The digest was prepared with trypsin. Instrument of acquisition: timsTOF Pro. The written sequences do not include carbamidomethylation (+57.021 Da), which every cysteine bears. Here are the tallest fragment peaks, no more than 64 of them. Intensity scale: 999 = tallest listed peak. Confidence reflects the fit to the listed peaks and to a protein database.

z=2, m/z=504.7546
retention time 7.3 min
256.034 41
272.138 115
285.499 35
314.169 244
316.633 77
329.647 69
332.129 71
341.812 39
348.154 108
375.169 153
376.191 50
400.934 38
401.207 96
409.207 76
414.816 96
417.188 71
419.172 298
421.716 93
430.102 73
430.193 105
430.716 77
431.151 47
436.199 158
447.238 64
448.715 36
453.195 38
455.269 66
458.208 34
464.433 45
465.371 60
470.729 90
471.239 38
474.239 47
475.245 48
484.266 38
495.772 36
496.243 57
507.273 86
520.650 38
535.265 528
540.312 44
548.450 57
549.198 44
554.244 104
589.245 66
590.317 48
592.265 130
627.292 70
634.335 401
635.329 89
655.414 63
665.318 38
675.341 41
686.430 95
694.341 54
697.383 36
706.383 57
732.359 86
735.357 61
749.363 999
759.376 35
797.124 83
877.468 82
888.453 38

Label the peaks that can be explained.
375.169	b3
419.172	y3-NH3
430.716	y7-NH3++
436.199	y3
474.239	b4
496.243	precursor-NH3++
535.265	y4
634.335	y5
749.363	y6

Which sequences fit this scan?
MKDVVCTR 99%

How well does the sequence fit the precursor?
m/z calculated: 504.7519. Resulting error: +5.4 ppm.

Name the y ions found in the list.
y3, y4, y5 and y6.

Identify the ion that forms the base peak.
At m/z 749.363 the ion is y6, which denotes the last 6 residues (DVVCTR), charge 1+.

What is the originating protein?
Peripheral myelin protein 2 (PMP2, A0AC11C017), residues 120 to 127.